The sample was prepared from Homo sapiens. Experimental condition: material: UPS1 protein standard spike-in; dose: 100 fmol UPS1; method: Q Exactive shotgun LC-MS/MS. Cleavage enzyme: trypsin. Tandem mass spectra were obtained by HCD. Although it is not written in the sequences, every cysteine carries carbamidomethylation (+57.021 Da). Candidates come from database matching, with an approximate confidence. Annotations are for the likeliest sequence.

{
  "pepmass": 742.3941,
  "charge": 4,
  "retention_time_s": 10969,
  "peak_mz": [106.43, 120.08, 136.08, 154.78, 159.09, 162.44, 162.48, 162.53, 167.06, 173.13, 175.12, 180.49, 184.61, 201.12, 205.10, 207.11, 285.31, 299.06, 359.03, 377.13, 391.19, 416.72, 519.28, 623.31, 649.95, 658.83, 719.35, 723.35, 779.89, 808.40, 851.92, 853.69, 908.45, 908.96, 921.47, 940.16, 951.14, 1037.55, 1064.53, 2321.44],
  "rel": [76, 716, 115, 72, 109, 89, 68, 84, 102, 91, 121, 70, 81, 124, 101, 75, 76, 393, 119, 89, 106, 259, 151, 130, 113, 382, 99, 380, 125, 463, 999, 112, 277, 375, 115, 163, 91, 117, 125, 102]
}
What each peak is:
175.12	y_1 +R
391.19	y_3 +SE
416.72	y_7^2
623.31	y_11^2
658.83	y_12^2 +A
723.35	y_13^2 +E
779.89	y_14^2 +I
808.40	y_15^2 +G
851.92	y_16^2 +S
908.45	y_17^2 +I
940.16	y_27^3
205.10	b_2 +FG
1037.55	b_10
519.28	b_10^2
173.13	internal IS-CO
201.12	internal IS
120.08	immonium F
Peptide matches:
1. FGAQLAHIQALISGIEAQLGDVRADSER with an M+1 precursor: 0.90
Chemical formula: C128H209N39O42
Intensity explained: 63%
Backbone bonds with an ion: 13 of 27
Order taken from the database: A3-A10, Q18-D21, V22-D25, S26-E27